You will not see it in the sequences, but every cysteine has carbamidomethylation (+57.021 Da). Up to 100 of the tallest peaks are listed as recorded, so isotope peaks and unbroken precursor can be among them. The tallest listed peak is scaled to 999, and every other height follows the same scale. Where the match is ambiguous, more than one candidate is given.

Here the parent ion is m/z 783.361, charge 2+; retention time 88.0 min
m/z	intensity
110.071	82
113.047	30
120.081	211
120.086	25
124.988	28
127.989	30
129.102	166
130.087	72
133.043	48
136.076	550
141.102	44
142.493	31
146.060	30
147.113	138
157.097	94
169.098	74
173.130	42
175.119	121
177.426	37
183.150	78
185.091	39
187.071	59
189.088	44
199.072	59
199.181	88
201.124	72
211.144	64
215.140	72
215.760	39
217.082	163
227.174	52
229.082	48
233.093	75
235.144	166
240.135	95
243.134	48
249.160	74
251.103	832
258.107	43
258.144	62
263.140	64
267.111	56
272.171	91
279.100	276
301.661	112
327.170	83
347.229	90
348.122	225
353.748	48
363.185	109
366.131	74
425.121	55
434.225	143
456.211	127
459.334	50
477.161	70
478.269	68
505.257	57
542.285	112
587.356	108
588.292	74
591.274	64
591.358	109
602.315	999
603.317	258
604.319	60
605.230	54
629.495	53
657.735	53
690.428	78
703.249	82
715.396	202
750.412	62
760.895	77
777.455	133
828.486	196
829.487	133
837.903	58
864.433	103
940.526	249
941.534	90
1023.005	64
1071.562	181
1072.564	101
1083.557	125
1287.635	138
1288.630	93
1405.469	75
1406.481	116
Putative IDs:
1. DYSEMYSVIMTVK [fairly confident, 90%]
Mods: none
Explained intensity: 37%
Species: Mus musculus
Measured neutral mass: 1564.707 Da
Ion assignments:
129.102: y1-H2O
130.087: y1-NH3
136.076: Imm-Y
147.113: y1
251.103: a2
279.100: b2
347.229: y3
348.122: b3-H2O
366.131: b3
477.161: b4-H2O
478.269: y4
591.358: y5
690.428: y6
777.455: y7
940.526: y8
941.534: y8 M+1
1071.562: y9
1072.564: y9 M+1
1287.635: y11
1288.630: y11 M+1

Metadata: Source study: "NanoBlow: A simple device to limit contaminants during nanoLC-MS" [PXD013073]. The sample was sourced from Mus musculus. The sample: material: brain tryptic digest; dose: 100 ng peptide injected. Proteolytic enzyme: trypsin. Fragmentation: HCD; instrument: Q Exactive.